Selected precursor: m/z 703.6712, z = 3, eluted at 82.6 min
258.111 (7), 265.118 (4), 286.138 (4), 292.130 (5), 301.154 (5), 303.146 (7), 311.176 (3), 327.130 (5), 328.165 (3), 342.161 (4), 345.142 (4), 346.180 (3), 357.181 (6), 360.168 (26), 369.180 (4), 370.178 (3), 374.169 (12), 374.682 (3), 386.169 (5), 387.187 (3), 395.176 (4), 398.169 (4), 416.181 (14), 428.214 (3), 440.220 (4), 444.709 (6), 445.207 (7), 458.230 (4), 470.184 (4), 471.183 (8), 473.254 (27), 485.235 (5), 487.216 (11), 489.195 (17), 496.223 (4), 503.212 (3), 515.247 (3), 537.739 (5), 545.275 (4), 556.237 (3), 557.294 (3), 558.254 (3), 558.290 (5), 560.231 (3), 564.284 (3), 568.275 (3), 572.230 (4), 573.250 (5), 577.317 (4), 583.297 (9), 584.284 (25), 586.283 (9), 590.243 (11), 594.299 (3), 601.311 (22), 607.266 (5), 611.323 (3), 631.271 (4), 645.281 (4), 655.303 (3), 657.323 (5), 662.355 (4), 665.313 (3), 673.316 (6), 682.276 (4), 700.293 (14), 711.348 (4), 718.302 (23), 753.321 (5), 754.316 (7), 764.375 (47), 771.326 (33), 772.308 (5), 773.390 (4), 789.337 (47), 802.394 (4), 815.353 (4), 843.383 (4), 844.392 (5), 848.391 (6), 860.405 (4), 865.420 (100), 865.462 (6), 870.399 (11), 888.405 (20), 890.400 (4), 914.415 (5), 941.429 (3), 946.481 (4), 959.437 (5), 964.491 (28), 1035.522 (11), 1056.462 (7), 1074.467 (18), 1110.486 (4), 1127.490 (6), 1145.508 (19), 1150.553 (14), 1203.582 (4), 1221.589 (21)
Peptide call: SGSAADTQAVADAVTYQLGFH
Conf.: 0.99
Modified residues: none; Calculated mass: 2107.9811 Da; Bonds covered: 15 of 20; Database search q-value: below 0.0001; Taxon: Homo sapiens; Measured neutral mass: 2107.992 Da; Termini: one end was not made by the enzyme; Order not shown by the fragments: S1-A5, F20-H21
Ion assignments:
int. AAD	258.11
int. TY	265.12
int. VAD	286.14
int. YQ	292.13
y5^2	301.15
y2	303.15
int. DTQ-H2O	327.13
int. DTQ	345.14
y3	360.17
b5	374.17
int. DAVT	387.19
int. ADTQ	416.18
b6-H2O	471.18
y4	473.25
b6	489.20
b7-H2O	572.23
y5-NH3	584.28
b7	590.24
y5	601.31
b8-H2O	700.29
b8	718.30
y6	764.38
b9-H2O	771.33
b9-NH3	772.31
b9	789.34
y15-NH3^2	802.39
y7-NH3	848.39
y7	865.42
b10-H2O	870.40
b10	888.41
b11-H2O	941.43
y8-H2O	946.48
b11	959.44
y8	964.49
y9	1035.52
b12-H2O	1056.46
b12	1074.47
b13-H2O	1127.49
b13	1145.51
y10	1150.55
y11-H2O	1203.58
y11	1221.59

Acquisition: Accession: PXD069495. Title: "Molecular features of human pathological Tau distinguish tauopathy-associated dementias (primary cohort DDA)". The origin of the sample is Homo sapiens. Pathological Tau was isolated from post-mortem brains of people with different tauopathies (Alzheimer disease, familial AD, chronic traumatic encephalopathy, corticobasal degeneration, Pick's disease, progressive supranuclear palsy, dementia with Lewy bodies) and healthy controls to map disease-specific post-translational modifications. This subset holds data-dependent acquisition runs of sarkosyl-insoluble Tau fractions from Alzheimer disease and chronic traumatic encephalopathy cases. Conditions of this sample: material: cerebral cortex; clinical group: chronic traumatic encephalopathy; extract: sarkosyl-insoluble fraction. Proteins were subjected to digestion with trypsin. MS used: timsTOF Pro.